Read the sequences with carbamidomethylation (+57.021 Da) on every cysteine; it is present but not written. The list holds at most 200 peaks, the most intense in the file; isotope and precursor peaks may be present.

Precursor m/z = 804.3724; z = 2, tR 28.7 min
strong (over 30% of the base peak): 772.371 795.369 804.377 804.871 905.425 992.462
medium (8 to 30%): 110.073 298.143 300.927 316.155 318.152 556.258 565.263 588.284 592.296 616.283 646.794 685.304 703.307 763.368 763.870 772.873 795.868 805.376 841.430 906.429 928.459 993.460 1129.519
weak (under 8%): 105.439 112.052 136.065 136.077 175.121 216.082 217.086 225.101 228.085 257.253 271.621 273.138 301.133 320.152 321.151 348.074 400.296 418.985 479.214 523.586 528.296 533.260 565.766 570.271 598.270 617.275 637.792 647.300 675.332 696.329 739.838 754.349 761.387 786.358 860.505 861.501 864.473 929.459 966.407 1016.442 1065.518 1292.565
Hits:
1. ESVYHSPTDM[+15.9949]GVNR, probability 0.99
Chemical formula: C66H102N20O25S
Cleavages seen: 8 of 13
Organism: Brochothrix thermosphacta
Precursor neutral mass: 1606.730 Da
Marked peaks: 175.121 [y1 +R], 592.296 [y5], 905.425 [y8 +PTD], 992.462 [y9 +S], 1129.519 [y10 +H], 565.263 [y10(2+)], 1292.565 [y11 +Y], 646.794 [y11(2+)], 696.329 [y12(2+) +V], 739.838 [y13(2+) +S], 217.086 [b2 +ES], 316.155 [b3 +V], 479.214 [b4 +Y], 616.283 [b5 +H], 703.307 [b6 +S], 1016.442 [b9 +PTD], 528.296 [y5-CH4SO], 841.430 [y8-CH4SO], 928.459 [y9-CH4SO], 1065.518 [y10-CH4SO], 533.260 [y10-CH4SO(2+)], 556.258 [y10-H2O(2+)], 637.792 [y11-H2O(2+)], 298.143 [b3-H2O], 598.270 [b5-H2O], 685.304 [b6-H2O], 588.284 [a5], 772.371 [parent-CH4SO(2+)], 795.369 [parent-H2O(2+)], 225.101 [HS internal], 273.138 [YH-CO internal], 301.133 [YH internal], 110.073 [imm. H], 136.077 [imm. Y], 565.766 [y10(2+) isotope], 647.300 [y11(2+) isotope], 772.873 [parent-CH4SO(2+) isotope], 795.868 [parent-H2O(2+) isotope], 906.429 [y8 isotope], 929.459 [y9-CH4SO isotope], 993.460 [y9 isotope]

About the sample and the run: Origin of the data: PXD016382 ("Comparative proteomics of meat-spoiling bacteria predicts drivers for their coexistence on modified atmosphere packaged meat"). The protein sample was treated with trypsin for digestion. The fragmentation method was HCD, and the measurements were made on Q Exactive HF-X.